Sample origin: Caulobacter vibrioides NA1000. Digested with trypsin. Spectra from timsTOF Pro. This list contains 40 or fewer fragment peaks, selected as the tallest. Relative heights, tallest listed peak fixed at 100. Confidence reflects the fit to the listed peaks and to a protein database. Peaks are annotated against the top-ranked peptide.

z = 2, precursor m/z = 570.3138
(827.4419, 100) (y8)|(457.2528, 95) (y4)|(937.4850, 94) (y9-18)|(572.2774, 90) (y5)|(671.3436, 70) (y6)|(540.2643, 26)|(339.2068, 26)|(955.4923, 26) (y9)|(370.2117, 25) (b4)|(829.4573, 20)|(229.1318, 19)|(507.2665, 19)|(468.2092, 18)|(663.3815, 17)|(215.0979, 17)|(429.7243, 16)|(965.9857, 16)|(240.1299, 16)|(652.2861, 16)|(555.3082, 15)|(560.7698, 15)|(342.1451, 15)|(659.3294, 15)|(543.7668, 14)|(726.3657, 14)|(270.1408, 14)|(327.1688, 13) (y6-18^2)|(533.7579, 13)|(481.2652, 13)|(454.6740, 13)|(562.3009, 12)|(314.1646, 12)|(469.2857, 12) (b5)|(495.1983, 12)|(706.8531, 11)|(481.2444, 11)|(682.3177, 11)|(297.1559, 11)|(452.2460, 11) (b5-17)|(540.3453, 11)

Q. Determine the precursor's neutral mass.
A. (m/z − 1.00728) × 2 = 1138.613 Da.

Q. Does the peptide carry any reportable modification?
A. No modification to report.

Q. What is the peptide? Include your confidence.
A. AIQGVVDPQGR
How sure: 0.99
Not ruled out: none

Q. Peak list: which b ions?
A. b4 and b5.

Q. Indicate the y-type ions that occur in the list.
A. y4, y5, y6, y8 and y9.

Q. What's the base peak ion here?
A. Peak m/z 827.4419 -> y8: the last 8 residues (GVVDPQGR), charge 1+.